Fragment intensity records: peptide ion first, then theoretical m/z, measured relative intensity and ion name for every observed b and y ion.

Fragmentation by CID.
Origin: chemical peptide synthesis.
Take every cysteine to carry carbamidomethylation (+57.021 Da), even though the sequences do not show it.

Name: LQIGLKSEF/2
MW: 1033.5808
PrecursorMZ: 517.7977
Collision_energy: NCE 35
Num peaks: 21
166.09 6 y1
242.15 54 b2
295.13 1 y2
312.17 1 y5^2+
327.22 1 b6^2+
340.68 1 y6^2+
355.23 17 b3
382.16 2 y3
397.23 1 y7^2+
412.26 4 b4
435.26 11 b8^2+
461.26 4 y8^2+
510.26 5 y4
525.34 5 b5
623.34 5 y5
653.43 3 b6
680.36 57 y6
740.47 2 b7
793.45 100 y7
869.51 19 b8
921.50 1 y8

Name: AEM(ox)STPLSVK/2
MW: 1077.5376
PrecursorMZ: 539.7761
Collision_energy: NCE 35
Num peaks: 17
201.09 10 b2
246.18 4 y2
272.18 1 y5^2+
333.21 13 y3
348.12 15 b3
435.15 5 b4
439.74 100 y8^2+
504.26 11 y9^2+
543.35 10 y5
633.25 1 b6
644.40 16 y6
731.43 59 y7
746.34 6 b7
833.37 3 b8
878.47 50 y8
932.44 5 b9
1007.51 1 y9

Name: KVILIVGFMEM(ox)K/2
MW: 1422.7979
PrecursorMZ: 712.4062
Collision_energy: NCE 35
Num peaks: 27
228.17 4 b2
294.15 16 y2
341.25 13 b3
362.26 3 b7^2+
423.19 5 y3
429.20 22 y7^2+
454.34 21 b4
501.31 6 b9^2+
542.28 7 y9^2+
554.23 12 y4
567.42 50 b5
598.82 34 y10^2+
639.35 16 b11^2+
648.36 44 y11^2+
666.49 100 b6
701.30 20 y5
723.51 16 b7
758.32 79 y6
857.39 72 y7
870.58 16 b8
970.47 42 y8
1001.62 23 b9
1083.56 27 y9
1130.66 40 b10
1196.64 39 y10
1277.70 20 b11
1295.71 27 y11

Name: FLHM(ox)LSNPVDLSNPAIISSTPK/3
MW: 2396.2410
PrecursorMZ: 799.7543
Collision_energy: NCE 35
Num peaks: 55
244.17 3 y2
260.14 4 y5^2+
261.16 2 b2
329.67 1 b5^2+
345.21 6 y3
373.19 4 b6^2+
373.23 4 y7^2+
398.22 2 b3
430.21 4 b7^2+
432.25 8 y4
457.27 17 y9^2+
478.74 17 b8^2+
514.29 24 y10^2+
519.28 25 y5
528.27 18 b9^2+
545.25 1 b4
557.81 11 y11^2+
585.78 21 b10^2+
632.36 21 y6
658.34 4 b5
671.86 10 y13^2+
685.84 24 b12^2+
721.40 12 y14^2+
742.86 50 b13^2+
745.37 33 b6
745.45 33 y7
769.92 28 y15^2+
791.39 87 b14^2+
816.48 8 y8
826.91 10 b15^2+
826.95 10 y16^2+
859.41 14 b7
870.46 9 y17^2+
883.45 17 b16^2+
913.54 100 y9
927.00 5 y18^2+
956.47 11 b8
983.51 15 b18^2+
1000.52 5 y19^2+
1027.02 11 b19^2+
1027.58 38 y10
1055.53 11 b9
1069.05 31 y20^2+
1077.55 28 b20^2+
1114.61 25 y11
1126.07 9 b21^2+
1170.56 6 b10
1227.69 7 y12
1283.65 6 b11
1342.72 15 y13
1370.68 3 b12
1441.79 1 y14
1484.72 5 b13
1652.81 1 b15
1652.89 1 y16

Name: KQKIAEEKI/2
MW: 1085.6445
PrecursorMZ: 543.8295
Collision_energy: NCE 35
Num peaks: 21
257.16 5 b2
260.20 8 y2
285.19 1 b5^2+
295.16 1 y5^2+
349.71 1 b6^2+
385.26 4 b3
389.24 18 y3
414.23 2 b7^2+
415.75 1 y7^2+
478.28 100 b8^2+
479.78 17 y8^2+
498.34 7 b4
518.28 6 y4
569.38 5 b5
589.32 11 y5
698.42 31 b6
702.40 11 y6
827.46 29 b7
830.50 21 y7
955.56 1 b8
958.56 23 y8

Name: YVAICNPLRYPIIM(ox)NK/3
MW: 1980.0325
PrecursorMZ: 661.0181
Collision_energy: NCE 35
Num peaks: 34
261.14 1 y4^2+
261.16 1 y2
263.14 26 b2
334.18 13 b3
366.21 3 y6^2+
408.19 1 y3
447.26 5 b4
521.28 3 y4
525.79 3 y8^2+
544.29 9 b9^2+
582.33 1 y9^2+
607.29 6 b5
625.82 15 b10^2+
630.86 8 y10^2+
634.36 6 y5
674.35 3 b11^2+
687.88 12 y11^2+
721.33 3 b6
730.89 2 b12^2+
731.41 15 y6
767.90 66 y12^2+
787.43 3 b13^2+
818.39 2 b7
824.44 50 y13^2+
860.95 100 b14^2+
894.48 7 y7
917.97 3 b15^2+
931.47 1 b8
1050.58 1 y8
1087.57 1 b9
1163.66 1 y9
1250.64 2 b10
1347.69 1 b11
1460.77 1 b12

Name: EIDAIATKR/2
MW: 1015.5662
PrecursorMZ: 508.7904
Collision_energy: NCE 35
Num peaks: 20
175.12 10 y1
238.15 1 y4^2+
243.13 7 b2
294.70 3 y5^2+
303.21 7 y2
330.21 32 y6^2+
358.16 8 b3
387.73 46 y7^2+
404.26 23 y3
429.20 19 b4
444.27 24 y8^2+
475.30 100 y4
542.28 6 b5
588.38 40 y5
613.32 2 b6
659.42 31 y6
714.37 2 b7
774.45 63 y7
842.46 2 b8
887.53 1 y8

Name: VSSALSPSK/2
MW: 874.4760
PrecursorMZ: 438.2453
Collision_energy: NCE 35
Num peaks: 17
147.11 2 y1
187.11 26 b2
234.14 1 y2
266.16 3 y5^2+
274.14 2 b3
331.20 9 y3
345.18 14 b4
345.20 14 y7^2+
418.23 44 y4
458.26 11 b5
531.31 31 y5
545.29 3 b6
602.35 26 y6
642.35 1 b7
689.38 100 y7
729.38 2 b8
776.41 23 y8

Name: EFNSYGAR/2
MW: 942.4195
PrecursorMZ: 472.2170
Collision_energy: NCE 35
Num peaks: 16
175.12 10 y1
246.16 5 y2
277.12 6 b2
277.14 6 y5^2+
303.18 100 y3
334.16 5 y6^2+
391.16 1 b3
407.70 2 y7^2+
466.24 19 y4
478.19 1 b4
553.27 13 y5
641.26 2 b5
667.32 15 y6
698.28 2 b6
769.32 6 b7
814.38 3 y7

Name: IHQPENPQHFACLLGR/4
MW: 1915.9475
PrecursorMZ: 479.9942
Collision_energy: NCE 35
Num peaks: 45
173.12 3 y3^2+
175.12 1 y1
229.66 2 y4^2+
232.14 24 y2
238.63 1 b4^2+
251.15 9 b2
303.16 29 b5^2+
309.67 3 y5^2+
345.19 39 y6^2+
345.22 39 y3
360.18 37 b6^2+
361.18 2 b9^3+
367.86 1 y9^3+
379.21 5 b3
400.21 74 y10^3+
408.70 1 b7^2+
410.20 2 b10^3+
418.73 2 y7^2+
433.88 7 b11^3+
438.22 13 y11^3+
458.31 18 y4
487.22 6 b12^3+
487.26 6 y8^2+
513.59 3 y13^3+
541.26 1 b9^2+
551.28 3 y9^2+
556.28 7 y14^3+
562.61 12 b14^3+
581.62 2 b15^3+
599.81 100 y10^2+
601.96 8 y15^3+
605.30 10 b5
614.80 4 b10^2+
618.34 5 y5
650.32 19 b11^2+
656.83 38 y11^2+
689.38 1 y6
719.35 15 b6
730.33 35 b12^2+
769.88 1 y13^2+
786.87 30 b13^2+
836.44 1 y7
843.41 1 b14^2+
973.50 1 y8
1081.52 1 b9

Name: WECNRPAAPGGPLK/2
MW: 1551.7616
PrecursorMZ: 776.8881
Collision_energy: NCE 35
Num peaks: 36
260.20 1 y2
316.13 3 b2
320.19 1 y7^2+
357.25 8 y3
404.24 2 y9^2+
414.27 6 y4
471.29 7 y5
476.16 4 b3
482.29 2 y10^2+
493.22 3 b8^2+
539.31 1 y11^2+
541.75 2 b9^2+
568.35 80 y6
570.26 2 b10^2+
590.20 5 b4
598.77 4 b11^2+
619.33 32 y12^2+
639.38 14 y7
647.29 12 b12^2+
683.85 10 y13^2+
703.84 19 b13^2+
710.42 2 y8
746.30 33 b5
807.47 30 y9
843.36 2 b6
914.39 15 b7
963.57 4 y10
985.43 100 b8
1077.62 4 y11
1082.48 3 b9
1139.51 8 b10
1196.53 26 b11
1237.65 8 y12
1293.58 1 b12
1366.69 1 y13
1406.66 13 b13